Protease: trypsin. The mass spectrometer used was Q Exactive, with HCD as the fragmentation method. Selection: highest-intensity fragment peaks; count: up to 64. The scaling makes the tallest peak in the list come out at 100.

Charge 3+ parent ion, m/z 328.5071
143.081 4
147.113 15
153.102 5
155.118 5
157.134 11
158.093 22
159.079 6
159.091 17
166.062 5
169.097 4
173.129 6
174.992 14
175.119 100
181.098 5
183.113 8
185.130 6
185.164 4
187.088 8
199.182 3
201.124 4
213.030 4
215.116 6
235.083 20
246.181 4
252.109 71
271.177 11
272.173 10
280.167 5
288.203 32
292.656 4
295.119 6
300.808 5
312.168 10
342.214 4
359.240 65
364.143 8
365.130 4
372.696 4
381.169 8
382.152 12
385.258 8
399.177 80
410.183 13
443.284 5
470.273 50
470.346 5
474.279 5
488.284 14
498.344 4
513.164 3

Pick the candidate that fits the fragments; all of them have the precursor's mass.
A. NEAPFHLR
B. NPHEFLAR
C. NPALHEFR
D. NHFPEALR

D, that is, NHFPEALR. b and y ions that find a matching peak: 2 for A, 2 for B, 1 for C and 6 for D.

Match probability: 99%
Peak labels: internal AL-CO = 157.134, y_1-NH3 = 158.093, y_1 = 175.119, internal AL = 185.130, b_2-NH3 = 235.083, b_2 = 252.109, y_2-NH3 = 271.177, y_2 = 288.203, y_3-NH3 = 342.214, y_3 = 359.240, b_3-H2O = 381.169, b_3-NH3 = 382.152, b_3 = 399.177, y_4-H2O = 470.273, y_4 = 488.284